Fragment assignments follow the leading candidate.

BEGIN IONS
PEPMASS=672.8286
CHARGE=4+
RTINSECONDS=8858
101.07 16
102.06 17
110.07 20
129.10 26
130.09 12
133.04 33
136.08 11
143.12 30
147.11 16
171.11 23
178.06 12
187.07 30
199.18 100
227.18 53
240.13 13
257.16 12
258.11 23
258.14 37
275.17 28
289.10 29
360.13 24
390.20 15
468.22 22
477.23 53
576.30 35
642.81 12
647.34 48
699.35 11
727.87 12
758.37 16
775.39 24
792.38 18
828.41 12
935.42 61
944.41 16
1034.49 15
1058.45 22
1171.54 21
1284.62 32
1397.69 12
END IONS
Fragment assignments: 101.07 is immonium Q | 102.06 is immonium E | 110.07 is immonium H | 129.10 is y(1)-H2O | 130.09 is y(1)-NH3 | 133.04 is immonium C(cam) | 136.08 is immonium Y | 143.12 is GI-CO internal | 147.11 is y(1) | 171.11 is GI internal | 187.07 is GE internal | 199.18 is a(2) | 227.18 is b(2) | 257.16 is y(2)-H2O | 258.11 is GEA internal | 258.14 is y(2)-NH3 | 275.17 is y(2) | 289.10 is C[+57.0215]Q internal | 360.13 is C[+57.0215]QA internal | 390.20 is y(3) | 468.22 is y(8)^2+ | 477.23 is y(4) | 576.30 is y(5) | 642.81 is b(12)^2+ | 647.34 is y(6) | 699.35 is b(13)^2+ | 727.87 is b(14)^2+ | 758.37 is y(7)-NH3 | 775.39 is y(7) | 792.38 is b(15)^2+ | 935.42 is y(8) | 1034.49 is y(9) | 1284.62 is b(12)
Best hit: IITVEDHYQAGGIGEAVC[+57.0215]QAVSDQK
How sure: high, 99%
PTMs: carbamidomethylation on C18; Calculated monoisotopic mass: 2687.2861 Da; Intensity explained: 89%; Protein: Transketolase (bma-tkt-1, A0A0K0IYT1); Neutral mass: 2687.285 Da

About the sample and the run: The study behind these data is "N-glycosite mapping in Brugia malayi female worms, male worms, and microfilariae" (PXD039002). Sample species: Brugia malayi. Peptides were generated by digestion with trypsin. Spectrometer: Q Exactive.